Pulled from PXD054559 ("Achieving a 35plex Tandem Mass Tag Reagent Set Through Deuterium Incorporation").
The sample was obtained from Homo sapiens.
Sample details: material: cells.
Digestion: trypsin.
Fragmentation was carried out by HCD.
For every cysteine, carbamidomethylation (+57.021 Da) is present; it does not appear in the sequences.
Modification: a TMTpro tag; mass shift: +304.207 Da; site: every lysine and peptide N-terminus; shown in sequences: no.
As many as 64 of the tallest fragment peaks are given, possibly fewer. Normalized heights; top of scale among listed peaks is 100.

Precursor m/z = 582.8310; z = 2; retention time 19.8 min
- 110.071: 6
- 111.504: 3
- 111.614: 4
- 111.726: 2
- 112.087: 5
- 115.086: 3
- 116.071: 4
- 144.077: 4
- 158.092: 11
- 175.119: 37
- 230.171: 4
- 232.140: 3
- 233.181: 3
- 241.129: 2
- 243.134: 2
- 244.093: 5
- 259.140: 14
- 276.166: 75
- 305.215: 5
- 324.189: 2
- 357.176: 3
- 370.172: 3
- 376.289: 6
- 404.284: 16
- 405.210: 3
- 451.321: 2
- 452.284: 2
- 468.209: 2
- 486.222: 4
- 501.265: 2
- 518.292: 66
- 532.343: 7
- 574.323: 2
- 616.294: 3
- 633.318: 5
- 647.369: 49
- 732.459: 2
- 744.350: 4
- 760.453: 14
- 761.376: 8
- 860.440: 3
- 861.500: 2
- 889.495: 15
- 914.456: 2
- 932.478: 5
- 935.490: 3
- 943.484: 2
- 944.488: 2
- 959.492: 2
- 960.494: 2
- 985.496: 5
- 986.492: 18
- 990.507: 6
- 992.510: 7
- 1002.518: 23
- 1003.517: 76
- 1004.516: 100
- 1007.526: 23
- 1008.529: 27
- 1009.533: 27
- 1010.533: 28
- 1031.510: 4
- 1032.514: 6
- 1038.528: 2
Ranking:
1) VQDLETR, 0.99
Modifications: only the fixed ones | Molecular formula: C43[13C]7H86N12[15N]2O17 | Precursor error: +0.3 ppm | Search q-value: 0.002 | Protein: Homer protein homolog 3 (HOMER3, Q9NSC5) | Protein positions: 297-303 | Protein's organism: Homo sapiens | Measured neutral mass: 1163.647 Da | Order not fixed by the main ion series: none
Marked peaks:
175.119	y1
276.166	y2
405.210	y3
518.292	y4
633.318	y5
761.376	y6
404.284	b1
532.343	b2
647.369	b3
760.453	b4
889.495	b5
158.092	y1-NH3
259.140	y2-NH3
501.265	y4-NH3
616.294	y5-NH3
744.350	y6-NH3
376.289	a1
732.459	a4
861.500	a5
574.323	prec-NH3++
243.134	int(LE)
244.093	int(QD)
357.176	int(QDL)
486.222	int(QDLE)
112.087	immonium R-NH3
305.215	intact tag